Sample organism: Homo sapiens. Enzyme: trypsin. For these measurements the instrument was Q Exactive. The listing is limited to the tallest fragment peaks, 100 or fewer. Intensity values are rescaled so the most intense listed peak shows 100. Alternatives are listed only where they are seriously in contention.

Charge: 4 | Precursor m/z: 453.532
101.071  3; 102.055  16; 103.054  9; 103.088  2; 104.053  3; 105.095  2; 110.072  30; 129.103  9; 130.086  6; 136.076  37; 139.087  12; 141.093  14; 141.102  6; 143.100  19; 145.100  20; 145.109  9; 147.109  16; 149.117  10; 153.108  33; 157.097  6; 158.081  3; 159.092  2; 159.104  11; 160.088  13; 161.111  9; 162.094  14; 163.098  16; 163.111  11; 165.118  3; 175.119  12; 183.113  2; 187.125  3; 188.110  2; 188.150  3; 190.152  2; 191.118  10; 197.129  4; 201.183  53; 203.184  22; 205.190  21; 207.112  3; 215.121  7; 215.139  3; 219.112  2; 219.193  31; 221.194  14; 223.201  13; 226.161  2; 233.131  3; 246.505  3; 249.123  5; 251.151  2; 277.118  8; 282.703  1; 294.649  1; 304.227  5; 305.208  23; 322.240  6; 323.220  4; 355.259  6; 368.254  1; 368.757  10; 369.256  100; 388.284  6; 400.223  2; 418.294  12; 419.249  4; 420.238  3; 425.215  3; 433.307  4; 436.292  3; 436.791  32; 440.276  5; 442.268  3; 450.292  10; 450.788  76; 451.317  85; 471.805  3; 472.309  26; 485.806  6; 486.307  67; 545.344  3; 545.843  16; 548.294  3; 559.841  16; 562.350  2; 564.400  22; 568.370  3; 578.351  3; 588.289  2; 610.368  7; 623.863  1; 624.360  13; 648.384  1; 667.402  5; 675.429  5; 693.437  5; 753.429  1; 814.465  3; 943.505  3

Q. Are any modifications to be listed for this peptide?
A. Yes. On the peptide: an iTRAQ 8-plex tag on the N-terminus, an iTRAQ 8-plex tag on K1 and an iTRAQ 8-plex tag on K7.

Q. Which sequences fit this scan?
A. {"[iTRAQ8plex]-K[iTRAQ8plex]YAFELK[iTRAQ8plex]": "almost certain, 99%"}

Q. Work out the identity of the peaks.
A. 102.055: imm. E | 136.076: imm. Y | 226.161: y1(2+) | 282.703: y2(2+) | 305.208: whole tag | 369.256: b1(2+) | 433.307: y1-H2O | 442.268: b2-NH3(2+) | 450.788: b2(2+) | 451.317: y1 | 486.307: b3(2+) | 559.841: b4(2+) | 564.400: y2 | 624.360: b5(2+) | 675.429: y3-H2O | 693.437: y3

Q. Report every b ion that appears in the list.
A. b1, b2, b3, b4 and b5.

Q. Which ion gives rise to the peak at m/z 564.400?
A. The peak at m/z 564.400 is the ion y2, which here means the last 2 residues (LK), charge 1+.

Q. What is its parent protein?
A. Complement component C9 (C9, P02748), residues 435 to 441 (shared; other genes: 1).